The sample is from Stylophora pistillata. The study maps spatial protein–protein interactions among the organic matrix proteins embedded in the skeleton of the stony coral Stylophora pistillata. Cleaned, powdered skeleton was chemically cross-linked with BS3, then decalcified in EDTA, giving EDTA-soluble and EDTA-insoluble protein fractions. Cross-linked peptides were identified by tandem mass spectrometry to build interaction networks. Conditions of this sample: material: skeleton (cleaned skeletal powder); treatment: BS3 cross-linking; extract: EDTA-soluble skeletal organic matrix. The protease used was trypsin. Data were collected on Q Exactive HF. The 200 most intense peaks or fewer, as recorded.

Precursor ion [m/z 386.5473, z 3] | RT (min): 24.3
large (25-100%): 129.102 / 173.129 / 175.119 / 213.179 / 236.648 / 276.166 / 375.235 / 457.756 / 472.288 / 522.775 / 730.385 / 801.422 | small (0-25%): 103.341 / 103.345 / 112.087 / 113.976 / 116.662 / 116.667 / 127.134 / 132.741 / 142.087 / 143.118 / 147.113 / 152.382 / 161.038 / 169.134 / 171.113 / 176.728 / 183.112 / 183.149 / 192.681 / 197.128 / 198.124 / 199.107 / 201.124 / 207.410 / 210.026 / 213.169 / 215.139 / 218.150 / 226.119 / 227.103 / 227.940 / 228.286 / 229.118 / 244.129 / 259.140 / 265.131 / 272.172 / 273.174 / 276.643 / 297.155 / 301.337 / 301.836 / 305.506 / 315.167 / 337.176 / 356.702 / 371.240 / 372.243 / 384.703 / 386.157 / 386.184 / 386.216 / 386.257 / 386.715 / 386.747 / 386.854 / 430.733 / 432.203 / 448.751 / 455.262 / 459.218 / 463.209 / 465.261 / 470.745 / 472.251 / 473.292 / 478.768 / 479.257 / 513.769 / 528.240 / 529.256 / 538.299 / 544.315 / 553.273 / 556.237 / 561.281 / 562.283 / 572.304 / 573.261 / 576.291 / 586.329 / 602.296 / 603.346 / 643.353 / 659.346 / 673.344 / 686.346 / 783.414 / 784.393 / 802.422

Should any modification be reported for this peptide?
Yes. Modification(s): deamidation on N2.

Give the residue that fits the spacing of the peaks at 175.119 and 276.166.
A residue mass of 101.048, that of threonine (T), matches the observed gap of 101.047.

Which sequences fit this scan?
IN(deam)KASGNPVTR
Estimated probability: 0.99

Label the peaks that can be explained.
472.288 is y(4), 801.422 is y(8), 236.648 is y(4)^2, 730.385 is y(7), 522.775 is y(10)^2, 175.119 is y(1), 375.235 is y(3), 276.166 is y(2), 244.129 is internal N(deam)K, 513.769 is y(10)-18^2, 686.346 is b(7), 197.128 is internal PV, 643.353 is y(6), 455.262 is y(4)-17, 572.304 is b(6), 315.167 is internal N(deam)KA, 465.261 is y(9)^2, 802.422 is y(8) iso1, 169.134 is internal PV-28, 229.118 is b(2), 201.124 is a(2), 112.087 is immonium R-17, 784.393 is y(8)-17, 586.329 is y(5), 473.292 is y(4) iso1, 259.140 is y(2)-17

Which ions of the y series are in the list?
y1, y2, y3, y4, y5, y6, y7, y8, y9 and y10.

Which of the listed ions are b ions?
b2, b6 and b7.

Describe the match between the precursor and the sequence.
That is an error of 0.0 ppm, since the calculated m/z is 386.5473.

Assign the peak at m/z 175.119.
The ion y(1) accounts for m/z 175.119: the last residue (R), charge 1+.